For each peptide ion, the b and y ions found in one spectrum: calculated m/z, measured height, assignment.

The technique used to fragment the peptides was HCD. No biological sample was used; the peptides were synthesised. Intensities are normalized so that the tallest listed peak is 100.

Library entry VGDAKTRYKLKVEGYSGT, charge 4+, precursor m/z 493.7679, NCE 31
m/z: 120.066 height: 100 label: y1
m/z: 157.097 height: 28 label: b2
m/z: 177.087 height: 18 label: y2
m/z: 264.119 height: 2 label: y3
m/z: 272.124 height: 20 label: b3
m/z: 343.161 height: 5 label: b4
m/z: 364.706 height: 2 label: b7++
m/z: 420.919 height: 7 label: b11+++
m/z: 446.238 height: 3 label: b8++
m/z: 453.942 height: 7 label: b12+++
m/z: 496.956 height: 4 label: b13+++
m/z: 510.285 height: 6 label: b9++
m/z: 515.963 height: 7 label: b14+++
m/z: 541.298 height: 4 label: y10++
m/z: 566.827 height: 4 label: b10++
m/z: 570.318 height: 29 label: b15+++
m/z: 599.328 height: 34 label: b16+++
m/z: 618.335 height: 58 label: b17+++
m/z: 624.999 height: 12 label: y17+++
m/z: 630.875 height: 23 label: b11++
m/z: 680.409 height: 6 label: b12++
m/z: 744.930 height: 5 label: b13++
m/z: 773.441 height: 9 label: b14++
m/z: 854.973 height: 9 label: b15++

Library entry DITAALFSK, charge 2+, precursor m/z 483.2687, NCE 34
m/z: 147.113 height: 9 label: y1
m/z: 229.118 height: 33 label: b2
m/z: 234.145 height: 31 label: y2
m/z: 330.166 height: 6 label: b3
m/z: 369.213 height: 1 label: y7++
m/z: 381.213 height: 43 label: y3
m/z: 401.203 height: 1 label: b4
m/z: 472.240 height: 2 label: b5
m/z: 494.297 height: 20 label: y4
m/z: 565.334 height: 38 label: y5
m/z: 636.372 height: 34 label: y6
m/z: 737.419 height: 100 label: y7

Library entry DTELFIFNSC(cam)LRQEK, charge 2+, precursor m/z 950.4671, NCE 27
m/z: 147.113 height: 11 label: y1
m/z: 217.082 height: 10 label: b2
m/z: 276.155 height: 7 label: y2
m/z: 346.124 height: 61 label: b3
m/z: 404.214 height: 8 label: y3
m/z: 459.209 height: 72 label: b4
m/z: 560.315 height: 21 label: y4
m/z: 591.290 height: 7 label: y9++
m/z: 606.277 height: 71 label: b5
m/z: 647.832 height: 17 label: y10++
m/z: 673.399 height: 7 label: y5
m/z: 719.361 height: 29 label: b6
m/z: 721.366 height: 33 label: y11++
m/z: 777.909 height: 39 label: y12++
m/z: 812.893 height: 2 label: b13++
m/z: 833.430 height: 15 label: y6
m/z: 842.430 height: 19 label: y13++
m/z: 866.429 height: 9 label: b7
m/z: 877.414 height: 5 label: b14++
m/z: 892.954 height: 58 label: y14++
m/z: 920.462 height: 32 label: y7
m/z: 980.472 height: 2 label: b8
m/z: 1034.505 height: 50 label: y8
m/z: 1067.504 height: 2 label: b9
m/z: 1181.573 height: 100 label: y9
m/z: 1294.657 height: 52 label: y10
m/z: 1441.726 height: 27 label: y11
m/z: 1496.720 height: 6 label: b12
m/z: 1624.779 height: 2 label: b13
m/z: 1753.821 height: 2 label: b14

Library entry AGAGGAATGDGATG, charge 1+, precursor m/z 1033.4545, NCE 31
m/z: 200.103 height: 11 label: b3
m/z: 257.124 height: 27 label: b4
m/z: 314.146 height: 43 label: b5
m/z: 385.183 height: 100 label: b6
m/z: 456.220 height: 52 label: b7
m/z: 477.194 height: 16 label: y6
m/z: 557.268 height: 45 label: b8
m/z: 578.242 height: 71 label: y7
m/z: 614.289 height: 17 label: b9
m/z: 649.279 height: 34 label: y8
m/z: 729.316 height: 45 label: b10
m/z: 786.338 height: 21 label: b11
m/z: 834.359 height: 9 label: y11
m/z: 857.375 height: 31 label: b12
m/z: 958.422 height: 16 label: b13

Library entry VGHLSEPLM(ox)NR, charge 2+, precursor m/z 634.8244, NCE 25
m/z: 175.119 height: 5 label: y1
m/z: 289.162 height: 2 label: y2
m/z: 294.156 height: 72 label: b3
m/z: 407.240 height: 54 label: b4
m/z: 436.197 height: 3 label: y3
m/z: 494.272 height: 14 label: b5
m/z: 547.769 height: 7 label: b10++
m/z: 549.281 height: 1 label: y4
m/z: 556.779 height: 99 label: y9++
m/z: 585.290 height: 28 label: y10++
m/z: 623.315 height: 39 label: b6
m/z: 646.334 height: 67 label: y5
m/z: 775.377 height: 21 label: y6
m/z: 833.452 height: 2 label: b8
m/z: 862.409 height: 100 label: y7
m/z: 975.493 height: 47 label: y8
m/z: 980.487 height: 1 label: b9

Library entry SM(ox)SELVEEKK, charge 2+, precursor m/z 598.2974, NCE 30
m/z: 147.113 height: 20 label: y1
m/z: 235.075 height: 50 label: b2
m/z: 275.208 height: 22 label: y2
m/z: 322.107 height: 8 label: b3
m/z: 373.226 height: 1 label: y6++
m/z: 404.250 height: 14 label: y3
m/z: 451.149 height: 9 label: b4
m/z: 481.264 height: 7 label: y8++
m/z: 533.293 height: 24 label: y4
m/z: 554.781 height: 13 label: y9++
m/z: 564.233 height: 6 label: b5
m/z: 632.361 height: 27 label: y5
m/z: 663.302 height: 4 label: b6
m/z: 745.445 height: 28 label: y6
m/z: 792.344 height: 2 label: b7
m/z: 874.488 height: 15 label: y7
m/z: 921.387 height: 20 label: b8
m/z: 961.520 height: 100 label: y8
m/z: 1049.482 height: 1 label: b9

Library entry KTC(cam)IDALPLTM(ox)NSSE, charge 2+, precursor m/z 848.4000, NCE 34
m/z: 148.060 height: 20 label: y1
m/z: 230.150 height: 4 label: b2
m/z: 235.092 height: 23 label: y2
m/z: 322.124 height: 5 label: y3
m/z: 390.181 height: 4 label: b3
m/z: 436.167 height: 10 label: y4
m/z: 450.236 height: 8 label: b8++
m/z: 503.265 height: 13 label: b4
m/z: 557.302 height: 4 label: b10++
m/z: 583.203 height: 8 label: y5
m/z: 618.292 height: 19 label: b5
m/z: 684.250 height: 10 label: y6
m/z: 689.329 height: 29 label: b6
m/z: 731.357 height: 6 label: b13++
m/z: 797.335 height: 2 label: y7
m/z: 802.413 height: 100 label: b7
m/z: 894.387 height: 51 label: y8
m/z: 899.466 height: 6 label: b8
m/z: 1007.471 height: 2 label: y9
m/z: 1012.550 height: 20 label: b9
m/z: 1113.597 height: 9 label: b10
m/z: 1260.633 height: 3 label: b11

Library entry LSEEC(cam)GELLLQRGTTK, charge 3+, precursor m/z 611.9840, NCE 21
m/z: 147.113 height: 2 label: y1
m/z: 201.123 height: 42 label: b2
m/z: 330.166 height: 4 label: b3
m/z: 402.240 height: 2 label: y7++
m/z: 459.209 height: 5 label: b4
m/z: 515.324 height: 3 label: y9++
m/z: 579.846 height: 3 label: y10++
m/z: 608.356 height: 15 label: y11++
m/z: 619.239 height: 2 label: b5
m/z: 688.372 height: 27 label: y12++
m/z: 752.893 height: 40 label: y13++
m/z: 817.414 height: 96 label: y14++
m/z: 860.930 height: 100 label: y15++

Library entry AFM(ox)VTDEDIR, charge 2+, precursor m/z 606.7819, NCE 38
m/z: 175.119 height: 16 label: y1
m/z: 219.113 height: 34 label: b2
m/z: 288.203 height: 100 label: y2
m/z: 366.148 height: 13 label: b3
m/z: 403.230 height: 5 label: y3
m/z: 465.217 height: 1 label: b4
m/z: 532.273 height: 17 label: y4
m/z: 566.264 height: 1 label: b5
m/z: 647.299 height: 12 label: y5
m/z: 748.347 height: 41 label: y6
m/z: 847.416 height: 34 label: y7
m/z: 994.451 height: 4 label: y8